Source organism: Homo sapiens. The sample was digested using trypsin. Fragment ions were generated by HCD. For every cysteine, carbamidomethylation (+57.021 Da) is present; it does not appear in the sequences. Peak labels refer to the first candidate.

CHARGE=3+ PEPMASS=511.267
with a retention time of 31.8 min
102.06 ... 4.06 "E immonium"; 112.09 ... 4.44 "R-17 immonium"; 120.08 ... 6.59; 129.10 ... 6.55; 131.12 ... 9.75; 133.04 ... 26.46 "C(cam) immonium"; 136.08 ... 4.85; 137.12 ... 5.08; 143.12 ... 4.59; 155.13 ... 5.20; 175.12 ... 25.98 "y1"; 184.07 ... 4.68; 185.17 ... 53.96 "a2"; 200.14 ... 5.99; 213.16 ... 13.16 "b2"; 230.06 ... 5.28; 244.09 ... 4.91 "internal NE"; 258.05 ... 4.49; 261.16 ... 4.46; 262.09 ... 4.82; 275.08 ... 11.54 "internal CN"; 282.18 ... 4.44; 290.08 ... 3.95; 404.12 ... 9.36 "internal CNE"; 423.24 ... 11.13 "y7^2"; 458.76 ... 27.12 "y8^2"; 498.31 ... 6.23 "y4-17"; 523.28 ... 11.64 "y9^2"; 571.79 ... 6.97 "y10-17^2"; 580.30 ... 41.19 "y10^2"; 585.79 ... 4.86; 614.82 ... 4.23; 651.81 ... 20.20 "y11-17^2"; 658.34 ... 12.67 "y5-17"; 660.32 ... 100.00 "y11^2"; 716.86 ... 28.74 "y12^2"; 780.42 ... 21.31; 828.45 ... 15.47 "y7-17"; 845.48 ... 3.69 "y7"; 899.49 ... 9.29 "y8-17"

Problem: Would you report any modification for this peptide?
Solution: None to report.

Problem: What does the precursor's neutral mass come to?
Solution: The neutral mass is 1530.779 Da, from (m/z − 1.00728) × 3.

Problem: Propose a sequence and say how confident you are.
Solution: VLCNEAGLCALRR 0.99

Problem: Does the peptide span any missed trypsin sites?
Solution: Yes: after R12 (1 in all).

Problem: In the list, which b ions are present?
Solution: b2.

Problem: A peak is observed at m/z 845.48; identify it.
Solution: The peak at m/z 845.48 comes from y7, that is, the last 7 residues (GLCALRR), charge 1+.